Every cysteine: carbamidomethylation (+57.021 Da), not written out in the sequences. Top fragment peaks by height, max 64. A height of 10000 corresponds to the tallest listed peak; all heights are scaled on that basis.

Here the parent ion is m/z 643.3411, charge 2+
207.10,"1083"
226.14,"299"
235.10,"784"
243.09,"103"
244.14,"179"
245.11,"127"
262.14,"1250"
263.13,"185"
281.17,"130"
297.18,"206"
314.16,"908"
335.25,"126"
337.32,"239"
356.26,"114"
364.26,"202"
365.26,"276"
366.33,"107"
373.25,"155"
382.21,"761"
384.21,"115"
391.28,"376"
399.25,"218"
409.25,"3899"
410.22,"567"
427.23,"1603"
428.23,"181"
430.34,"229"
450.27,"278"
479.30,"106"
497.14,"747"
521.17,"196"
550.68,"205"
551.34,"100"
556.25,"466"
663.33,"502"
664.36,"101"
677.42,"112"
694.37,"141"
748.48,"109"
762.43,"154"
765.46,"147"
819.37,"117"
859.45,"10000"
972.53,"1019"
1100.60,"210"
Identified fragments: y(7) 663.33; y(9) 859.45; y(10) 972.53; y(11) 1100.60; b(4) 427.23; b(7) 694.37; b(4) iso1 428.23
Likeliest peptide: ANQLPVAAADTSK
ID confidence: good
Other possibilities: nothing close
Mass error: +0.2 ppm; Bond coverage: 5 of 12; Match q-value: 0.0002; Precursor neutral mass: 1284.668 Da; Order taken from the database: A1-N2, P5-V6, A8-K13

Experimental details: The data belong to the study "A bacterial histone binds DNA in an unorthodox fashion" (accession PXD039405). Experimental condition: organism: Bdellovibrio bacteriovorus; material: cells; extract: sucrose gradient top fraction (soluble cytosolic proteins); method: LTQ Orbitrap Velos, CID, 120 min stepped gradient. Protease used: trypsin. Fragmentation type: CID.